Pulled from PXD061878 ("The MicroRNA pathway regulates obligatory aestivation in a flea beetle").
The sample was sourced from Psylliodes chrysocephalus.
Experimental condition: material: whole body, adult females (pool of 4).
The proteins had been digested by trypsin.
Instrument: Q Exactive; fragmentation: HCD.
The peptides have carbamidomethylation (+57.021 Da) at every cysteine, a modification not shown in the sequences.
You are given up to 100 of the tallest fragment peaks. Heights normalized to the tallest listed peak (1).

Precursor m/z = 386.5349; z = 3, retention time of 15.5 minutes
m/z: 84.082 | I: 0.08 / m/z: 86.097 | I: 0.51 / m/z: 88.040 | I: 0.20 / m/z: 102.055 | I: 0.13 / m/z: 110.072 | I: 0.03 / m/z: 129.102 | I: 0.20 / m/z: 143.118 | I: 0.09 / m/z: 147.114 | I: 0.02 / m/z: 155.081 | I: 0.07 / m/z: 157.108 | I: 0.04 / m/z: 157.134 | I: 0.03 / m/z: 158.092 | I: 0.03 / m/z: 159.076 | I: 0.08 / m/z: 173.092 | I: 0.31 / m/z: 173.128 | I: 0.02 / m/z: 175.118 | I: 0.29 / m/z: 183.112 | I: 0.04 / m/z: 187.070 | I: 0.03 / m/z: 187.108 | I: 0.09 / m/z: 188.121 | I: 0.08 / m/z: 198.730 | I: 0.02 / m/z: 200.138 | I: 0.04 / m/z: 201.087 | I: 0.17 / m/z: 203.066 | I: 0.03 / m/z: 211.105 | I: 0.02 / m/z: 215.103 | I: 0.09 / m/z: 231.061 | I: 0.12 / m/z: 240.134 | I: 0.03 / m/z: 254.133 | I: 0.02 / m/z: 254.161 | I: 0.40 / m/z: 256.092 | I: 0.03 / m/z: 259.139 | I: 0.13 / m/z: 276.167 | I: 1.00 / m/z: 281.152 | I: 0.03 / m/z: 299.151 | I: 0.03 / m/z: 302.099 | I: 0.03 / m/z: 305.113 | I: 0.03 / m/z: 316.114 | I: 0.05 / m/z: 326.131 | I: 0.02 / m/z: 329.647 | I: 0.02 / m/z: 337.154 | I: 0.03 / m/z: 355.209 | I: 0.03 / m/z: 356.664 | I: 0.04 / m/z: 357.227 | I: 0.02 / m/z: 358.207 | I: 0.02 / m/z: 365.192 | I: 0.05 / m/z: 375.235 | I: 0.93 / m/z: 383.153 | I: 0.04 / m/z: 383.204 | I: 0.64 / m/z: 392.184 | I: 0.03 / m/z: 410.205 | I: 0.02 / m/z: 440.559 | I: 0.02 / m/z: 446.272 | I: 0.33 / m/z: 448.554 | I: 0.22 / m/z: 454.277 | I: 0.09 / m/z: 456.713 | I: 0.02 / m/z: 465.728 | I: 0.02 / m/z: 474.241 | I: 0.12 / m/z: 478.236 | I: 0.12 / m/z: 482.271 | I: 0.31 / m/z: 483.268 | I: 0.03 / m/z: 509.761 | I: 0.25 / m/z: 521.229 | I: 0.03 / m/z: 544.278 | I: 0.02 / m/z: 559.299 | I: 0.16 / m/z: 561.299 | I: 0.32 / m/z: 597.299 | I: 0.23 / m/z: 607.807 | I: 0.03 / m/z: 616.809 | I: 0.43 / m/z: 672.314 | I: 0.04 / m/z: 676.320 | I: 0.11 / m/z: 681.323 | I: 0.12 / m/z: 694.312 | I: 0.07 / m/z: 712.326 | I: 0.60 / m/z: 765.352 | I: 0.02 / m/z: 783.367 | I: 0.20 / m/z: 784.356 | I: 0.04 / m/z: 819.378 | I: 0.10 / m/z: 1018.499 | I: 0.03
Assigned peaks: y1 +R 175.118; y2 +T 276.167; y3 +V 375.235; y3^2 188.121; y4 +A 446.272; y5 +D 561.299; y5^2 281.152; y6 +D 676.320; b2 +RP 254.161; b3 +E 383.204; b4 +V 482.271; b5 +D 597.299; b5^2 299.151; b6 +D 712.326; b6^2 356.664; b7 +A 783.367; b7^2 392.184; y1-H2O 157.108; y1-NH3 158.092; y2-NH3 259.139; y3-H2O 357.227; y3-NH3 358.207; y5-NH3 544.278; b3-H2O 365.192; b6-H2O 694.312; b7-H2O 765.352; a3 355.209; a4 454.277; int(DA-CO) 159.076; int(DA) 187.070; int(VD-CO) 187.108; int(DD-CO) 203.066; int(VD) 215.103; int(DD) 231.061; int(DDA) 302.099; immonium D 88.040; immonium E 102.055
Peptide: RPEVDDAVTR (prob. 99%)
Mods: none
Explained intensity: 65%
Bond coverage: 8 of 9
Source protein: Titin (PSYICH_LOCUS13344, A0A9P0D1M7)
Protein's organism: Psylliodes chrysocephalus
Measured neutral mass: 1156.583 Da
Order not fixed by the main ion series: R1-P2